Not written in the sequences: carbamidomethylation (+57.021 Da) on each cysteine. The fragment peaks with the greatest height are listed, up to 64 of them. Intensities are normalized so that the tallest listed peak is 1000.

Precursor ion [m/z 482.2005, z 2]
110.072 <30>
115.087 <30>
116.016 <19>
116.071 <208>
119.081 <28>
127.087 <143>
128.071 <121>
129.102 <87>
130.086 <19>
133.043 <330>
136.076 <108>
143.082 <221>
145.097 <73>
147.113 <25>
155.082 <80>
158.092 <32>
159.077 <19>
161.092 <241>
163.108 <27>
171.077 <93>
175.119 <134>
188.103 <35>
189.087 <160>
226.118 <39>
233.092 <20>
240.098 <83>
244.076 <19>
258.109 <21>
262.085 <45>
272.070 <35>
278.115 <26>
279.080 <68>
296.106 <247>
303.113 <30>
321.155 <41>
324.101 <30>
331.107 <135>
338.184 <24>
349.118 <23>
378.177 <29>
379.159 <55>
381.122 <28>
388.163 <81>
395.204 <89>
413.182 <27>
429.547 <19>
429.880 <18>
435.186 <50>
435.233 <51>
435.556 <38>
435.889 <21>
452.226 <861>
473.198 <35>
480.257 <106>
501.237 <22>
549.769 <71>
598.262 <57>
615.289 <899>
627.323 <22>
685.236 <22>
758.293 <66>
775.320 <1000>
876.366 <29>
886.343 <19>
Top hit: STCYGGYR
Reliability: 0.99
Modifications: only the fixed ones
Elemental formula: C40H58N12O14S
Theoretical neutral mass: 962.3916 Da
Intensity explained: 71%
Backbone bonds with an ion: 7 of 7
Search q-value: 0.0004
Protein: Fibrillin-1 (Fbn1, Q61554)
Protein positions: 661-668
Taxon: Mus musculus
Peak annotations: imm C(cam) 133.043, imm Y 136.076, y1-NH3 158.092, a2 161.092, b2-H2O 171.077, y1 175.119, b2 189.087, internal TC-H2O 244.076, internal TC 262.085, internal YGG 278.115, internal CY-CO 296.106, y2-NH3 321.155, internal CY 324.101, b3-H2O 331.107, y2 338.184, b3 349.118, y3-NH3 378.177, internal CYG 381.122, y6^2 388.163, y3 395.204, y4 452.226, precursor-H2O^2 473.198, y5-NH3 598.262, y5 615.289, y6-NH3 758.293, y6 775.320, y7 876.366

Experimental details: Organism: Mus musculus. The study compares the protein composition of extracellular matrices deposited in vitro by neonatal mouse dermal fibroblasts from wild-type, Spag17 heterozygous and Spag17 knockout mice. Cell-derived matrices were decellularized and analysed by label-free LC-MS/MS proteomics. Conditions of this sample: material: extracellular matrix deposited by neonatal dermal fibroblasts; genotype: Spag17 heterozygous; extract: decellularized matrix, urea solubilized, deglycosylated, Lys-C/trypsin digest. Protease: trypsin. Spectrometer: LTQ Orbitrap Velos.